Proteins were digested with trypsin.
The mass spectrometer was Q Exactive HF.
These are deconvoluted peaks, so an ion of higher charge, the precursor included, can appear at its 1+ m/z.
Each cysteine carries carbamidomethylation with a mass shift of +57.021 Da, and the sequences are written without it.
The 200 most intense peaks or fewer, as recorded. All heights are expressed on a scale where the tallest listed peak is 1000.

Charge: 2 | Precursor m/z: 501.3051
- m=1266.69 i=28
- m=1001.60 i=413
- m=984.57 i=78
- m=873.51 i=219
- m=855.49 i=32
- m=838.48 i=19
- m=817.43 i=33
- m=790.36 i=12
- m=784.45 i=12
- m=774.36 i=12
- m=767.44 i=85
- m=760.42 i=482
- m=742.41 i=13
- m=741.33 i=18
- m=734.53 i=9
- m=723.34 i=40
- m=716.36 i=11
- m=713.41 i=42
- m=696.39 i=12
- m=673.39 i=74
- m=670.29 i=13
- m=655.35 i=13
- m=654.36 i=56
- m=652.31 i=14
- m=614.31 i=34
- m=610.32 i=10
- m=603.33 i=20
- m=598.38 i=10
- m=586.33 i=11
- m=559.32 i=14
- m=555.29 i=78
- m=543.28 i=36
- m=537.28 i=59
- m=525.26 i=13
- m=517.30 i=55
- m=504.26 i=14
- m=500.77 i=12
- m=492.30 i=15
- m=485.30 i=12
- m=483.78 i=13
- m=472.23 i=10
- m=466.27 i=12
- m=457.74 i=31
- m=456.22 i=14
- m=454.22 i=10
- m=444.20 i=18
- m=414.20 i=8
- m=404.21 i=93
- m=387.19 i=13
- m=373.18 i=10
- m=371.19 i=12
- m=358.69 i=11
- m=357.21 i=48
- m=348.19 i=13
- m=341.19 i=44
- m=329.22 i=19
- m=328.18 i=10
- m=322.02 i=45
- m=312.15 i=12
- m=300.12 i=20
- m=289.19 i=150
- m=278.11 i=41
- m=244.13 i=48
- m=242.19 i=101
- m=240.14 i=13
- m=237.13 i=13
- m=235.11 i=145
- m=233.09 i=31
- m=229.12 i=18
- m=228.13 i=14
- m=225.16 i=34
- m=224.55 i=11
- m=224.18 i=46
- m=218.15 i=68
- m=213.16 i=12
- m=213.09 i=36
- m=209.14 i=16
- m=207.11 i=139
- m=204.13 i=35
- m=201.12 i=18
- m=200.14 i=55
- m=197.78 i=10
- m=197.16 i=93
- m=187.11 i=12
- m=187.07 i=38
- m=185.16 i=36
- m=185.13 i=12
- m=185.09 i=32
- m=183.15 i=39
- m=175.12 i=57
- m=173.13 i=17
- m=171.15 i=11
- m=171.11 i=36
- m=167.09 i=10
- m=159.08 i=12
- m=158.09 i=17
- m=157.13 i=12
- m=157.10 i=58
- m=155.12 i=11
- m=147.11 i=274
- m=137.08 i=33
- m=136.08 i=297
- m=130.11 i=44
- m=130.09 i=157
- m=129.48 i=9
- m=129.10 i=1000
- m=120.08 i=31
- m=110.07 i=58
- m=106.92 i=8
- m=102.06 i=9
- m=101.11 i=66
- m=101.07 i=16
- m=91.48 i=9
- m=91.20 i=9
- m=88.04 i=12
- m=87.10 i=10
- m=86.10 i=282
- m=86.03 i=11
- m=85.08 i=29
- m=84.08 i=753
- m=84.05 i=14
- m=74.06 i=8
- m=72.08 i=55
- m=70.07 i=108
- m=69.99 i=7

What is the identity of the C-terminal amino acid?
That is lysine (K).

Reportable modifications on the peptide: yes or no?
No, there is none to report.

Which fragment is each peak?
- 147.11: y1+
- 218.15: y2+
- 289.19: y3+
- 404.21: y4+
- 517.30: y5+
- 673.39: y7+
- 760.42: y8+
- 873.51: y9+
- 242.19: b2+
- 329.22: b3+
- 485.30: b5+
- 598.38: b6+
- 713.41: b7+
- 357.21: b7++
- 784.45: b8+
- 855.49: b9+
- 129.10: y1-H2O+
- 130.09: y1-NH3+
- 200.14: y2-H2O+
- 201.12: y2-NH3+
- 387.19: y4-NH3+
- 742.41: y8-H2O+
- 224.18: b2-H2O+
- 225.16: b2-NH3+
- 696.39: b7-NH3+
- 767.44: b8-NH3+
- 838.48: b9-NH3+
- 101.11: a1+
- 492.30: precursor-H2O++
- 1001.60: precursor+
- 244.13: int(SGV)
- 371.19: int(IDAA)
- 72.08: V immonium
- 84.08: K-NH3 immonium
- 86.10: L/I immonium
- 88.04: D immonium
- 85.08: K-NH3 immonium 13C
- 87.10: L/I immonium 13C
- 130.11: y1-H2O+ 13C

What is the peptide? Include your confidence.
KLSGVIDAAK (high, 99%)

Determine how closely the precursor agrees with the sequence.
By calculation the m/z is 501.3031, which means an error of +3.9 ppm.

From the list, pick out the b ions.
b2, b3, b5, b6, b7, b8 and b9.

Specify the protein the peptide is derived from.
Multifunctional fusion protein (VDGE_03218, A0A444RJ62), residues 429 to 438; number of other genes with the same peptide: 1.